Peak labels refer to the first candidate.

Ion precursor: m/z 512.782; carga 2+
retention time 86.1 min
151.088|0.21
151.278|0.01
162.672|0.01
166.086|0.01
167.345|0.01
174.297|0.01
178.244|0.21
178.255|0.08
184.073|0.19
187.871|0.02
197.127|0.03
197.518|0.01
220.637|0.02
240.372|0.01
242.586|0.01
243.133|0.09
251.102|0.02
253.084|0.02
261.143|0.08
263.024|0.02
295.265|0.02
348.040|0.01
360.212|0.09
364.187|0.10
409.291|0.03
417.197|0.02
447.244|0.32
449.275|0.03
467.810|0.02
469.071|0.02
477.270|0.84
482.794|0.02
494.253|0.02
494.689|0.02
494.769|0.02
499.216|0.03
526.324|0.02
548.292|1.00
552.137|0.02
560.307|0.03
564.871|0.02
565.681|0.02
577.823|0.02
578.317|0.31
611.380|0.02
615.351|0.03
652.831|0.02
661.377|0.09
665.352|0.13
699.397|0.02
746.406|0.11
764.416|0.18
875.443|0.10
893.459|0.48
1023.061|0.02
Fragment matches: y2 at 261.143, y3 at 360.212, y4 at 447.244, y5 at 548.292, y6 at 661.377, b2 at 251.102, b3 at 364.187, b4 at 477.270, b5 at 578.317, b6 at 665.352, b7 at 764.416, b8 at 893.459, y2-18 at 243.133, b5-18 at 560.307, b7-18 at 746.406, b8-18 at 875.443, a4 at 449.275, int(TSVE) at 417.197
Peptide candidates: {"SYLITSVEL": "99%"}
PTMs: none; Elemental formula: C47H77N9O16; Calculated monoisotopic mass: 1023.5488 Da; Source protein: Long-chain-fatty-acid--CoA ligase 4 (ACSL4, O60488); Protein positions: 199-207; Taxon: Homo sapiens; Neutral mass: 1023.549 Da; Order not fixed by the main ion series: S1-Y2

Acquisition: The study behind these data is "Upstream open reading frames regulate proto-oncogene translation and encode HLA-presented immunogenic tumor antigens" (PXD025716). Organism of origin: Homo sapiens. Experimental condition: material: CD34-enriched hematopoietic progenitor cells from mobilized blood; clinical group: benign (no hematological malignancy); extract: HLA class I peptides (W6/32 immunoaffinity); method: nano-LC-MS/MS, Orbitrap Fusion Lumos, CID, positive. Peptides analyzed as is, no protease digest. Dissociation method: CID.